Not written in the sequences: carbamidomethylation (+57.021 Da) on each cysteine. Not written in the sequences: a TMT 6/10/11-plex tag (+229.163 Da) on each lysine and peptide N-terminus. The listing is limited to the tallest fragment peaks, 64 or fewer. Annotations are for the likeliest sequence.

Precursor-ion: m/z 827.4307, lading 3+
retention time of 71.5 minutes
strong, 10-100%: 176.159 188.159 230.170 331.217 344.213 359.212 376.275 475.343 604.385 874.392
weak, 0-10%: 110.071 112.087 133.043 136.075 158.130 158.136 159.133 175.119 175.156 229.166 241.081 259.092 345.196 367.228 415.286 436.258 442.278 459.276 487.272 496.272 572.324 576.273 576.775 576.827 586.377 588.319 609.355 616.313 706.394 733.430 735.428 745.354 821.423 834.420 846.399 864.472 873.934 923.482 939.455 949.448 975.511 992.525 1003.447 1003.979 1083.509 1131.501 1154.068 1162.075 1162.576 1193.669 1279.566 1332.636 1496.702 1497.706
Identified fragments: 230.17 [intact tag], 331.22 [a1], 359.21 [b1], 376.28 [y1], 459.28 [a2], 475.34 [y2], 487.27 [b2], 586.38 [y3-H2O], 588.32 [a3], 604.39 [y3], 616.31 [b3], 735.43 [y4], 745.35 [b4], 821.42 [p-H2O^3+], 846.40 [a5], 864.47 [y5], 874.39 [b5], 975.51 [y6-NH3], 992.53 [y6], 1003.45 [b6], 1131.50 [b7]
Best hit: EQEEEEQKQEMEVK
Probability: 99%
Error: -0.7 ppm
Backbone bonds with an ion: 13 of 13
Organism: Homo sapiens
Measured neutral mass: 2479.270 Da
Residues whose order the peaks leave open: none

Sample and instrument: The material is from Homo sapiens. Enzymatic digestion was performed using trypsin. Acquired on Q Exactive.